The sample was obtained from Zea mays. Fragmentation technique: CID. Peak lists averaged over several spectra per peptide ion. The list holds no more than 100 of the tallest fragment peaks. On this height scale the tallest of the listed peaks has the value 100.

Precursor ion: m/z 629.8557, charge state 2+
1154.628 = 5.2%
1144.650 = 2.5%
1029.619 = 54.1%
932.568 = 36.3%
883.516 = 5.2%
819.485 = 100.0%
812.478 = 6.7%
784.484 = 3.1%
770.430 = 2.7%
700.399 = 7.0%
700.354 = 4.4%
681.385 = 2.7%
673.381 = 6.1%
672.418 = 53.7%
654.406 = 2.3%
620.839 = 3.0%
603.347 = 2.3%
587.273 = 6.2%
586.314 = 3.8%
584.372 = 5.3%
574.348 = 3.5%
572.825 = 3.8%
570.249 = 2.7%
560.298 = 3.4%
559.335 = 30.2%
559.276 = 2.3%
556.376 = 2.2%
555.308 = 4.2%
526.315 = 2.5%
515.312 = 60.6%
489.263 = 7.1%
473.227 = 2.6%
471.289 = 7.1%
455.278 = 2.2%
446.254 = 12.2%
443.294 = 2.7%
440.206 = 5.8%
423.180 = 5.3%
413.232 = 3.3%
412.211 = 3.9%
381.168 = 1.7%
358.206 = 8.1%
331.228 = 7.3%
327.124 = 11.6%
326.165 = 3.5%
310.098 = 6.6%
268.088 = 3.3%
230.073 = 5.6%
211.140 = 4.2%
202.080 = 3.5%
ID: NDPLFLLDLAK
Est. probability: 99%
Chemical formula: C59H95N13O17; Intensity explained: 87%; Bond coverage: 8 of 10; Protein match: Protein IN2-1 (IN2-1, P49248); Location: 227-237; Organism: Zea mays; Order taken from the database: L9-K11
Matched peaks:
* 202.080 = a2
* 211.140 = internal-PL
* 230.073 = b2
* 310.098 = b3-17
* 326.165 = internal-DPL
* 327.124 = b3
* 331.228 = y3
* 358.206 = internal-PLF
* 412.211 = a4
* 413.232 = internal-LDLA
* 423.180 = b4-17
* 440.206 = b4
* 446.254 = y4
* 455.278 = internal-LLDL
* 471.289 = internal-PLFL
* 473.227 = internal-DPLF
* 489.263 = internal-FLLD
* 515.312 = y9^2
* 559.276 = a5
* 559.335 = y5
* 570.249 = b5-17
* 572.825 = y10^2
* 584.372 = internal-PLFLL
* 587.273 = b5
* 620.839 = prec-18^2
* 654.406 = y6-18
* 672.418 = y6
* 700.354 = b6
* 819.485 = y7
* 932.568 = y8
* 1029.619 = y9
* 1144.650 = y10